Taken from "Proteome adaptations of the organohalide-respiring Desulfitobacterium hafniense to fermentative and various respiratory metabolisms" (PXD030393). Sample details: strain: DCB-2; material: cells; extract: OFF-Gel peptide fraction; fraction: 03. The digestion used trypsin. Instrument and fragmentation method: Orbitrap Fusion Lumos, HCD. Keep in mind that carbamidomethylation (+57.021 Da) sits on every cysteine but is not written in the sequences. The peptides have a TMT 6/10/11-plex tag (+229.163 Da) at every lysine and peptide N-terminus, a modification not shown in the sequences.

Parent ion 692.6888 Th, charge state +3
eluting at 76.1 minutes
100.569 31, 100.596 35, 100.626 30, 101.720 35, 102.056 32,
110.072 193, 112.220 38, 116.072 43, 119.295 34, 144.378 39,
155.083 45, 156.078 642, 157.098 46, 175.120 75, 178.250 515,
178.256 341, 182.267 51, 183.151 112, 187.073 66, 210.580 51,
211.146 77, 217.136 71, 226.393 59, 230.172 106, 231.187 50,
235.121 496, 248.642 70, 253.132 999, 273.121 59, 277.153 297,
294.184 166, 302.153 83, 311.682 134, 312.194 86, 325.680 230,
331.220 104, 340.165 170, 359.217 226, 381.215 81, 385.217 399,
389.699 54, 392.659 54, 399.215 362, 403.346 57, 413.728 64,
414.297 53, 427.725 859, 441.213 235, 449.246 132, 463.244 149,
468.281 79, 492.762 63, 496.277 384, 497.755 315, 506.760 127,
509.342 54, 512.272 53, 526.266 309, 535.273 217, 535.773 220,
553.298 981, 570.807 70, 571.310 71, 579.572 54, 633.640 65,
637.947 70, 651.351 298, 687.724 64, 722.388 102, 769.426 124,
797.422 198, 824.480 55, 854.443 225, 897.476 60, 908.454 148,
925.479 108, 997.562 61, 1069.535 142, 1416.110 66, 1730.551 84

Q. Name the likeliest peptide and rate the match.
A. EHGPFGASGVGEAPLTSPH
ID confidence: very strong

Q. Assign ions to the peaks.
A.
| m/z | ion |
|---|---|
| 102.056 | immonium E |
| 110.072 | immonium H |
| 155.083 | int GP |
| 156.078 | y1 |
| 157.098 | int GV |
| 183.151 | int PL-CO |
| 187.073 | int GE |
| 211.146 | int PL |
| 230.172 | tag ion |
| 235.121 | y2-H2O |
| 248.642 | b2++ |
| 253.132 | y2 |
| 273.121 | int GASG |
| 277.153 | b3++ |
| 294.184 | int PLT-H2O |
| 302.153 | int GPF |
| 312.194 | int PLT |
| 325.680 | b4++ |
| 331.220 | a1 |
| 340.165 | y3 |
| 359.217 | b1 |
| 399.215 | b5++ |
| 427.725 | b6++ |
| 441.213 | y4 |
| 463.244 | b7++ |
| 468.281 | a2 |
| 496.277 | b2 |
| 497.755 | b8-H2O++ |
| 506.760 | b8++ |
| 526.266 | b9-H2O++ |
| 535.273 | b9++ |
| 535.773 | b9++ 13C |
| 553.298 | b3 |
| 651.351 | y6 |
| 722.388 | y7 |
| 769.426 | a5 |
| 797.422 | b5 |
| 854.443 | b6 |
| 908.454 | y9 |
| 925.479 | b7 |
| 1069.535 | b9 |

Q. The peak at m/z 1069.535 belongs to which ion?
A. That peak, m/z 1069.535, is b9: the first 9 residues (EHGPFGASG), charge 1+.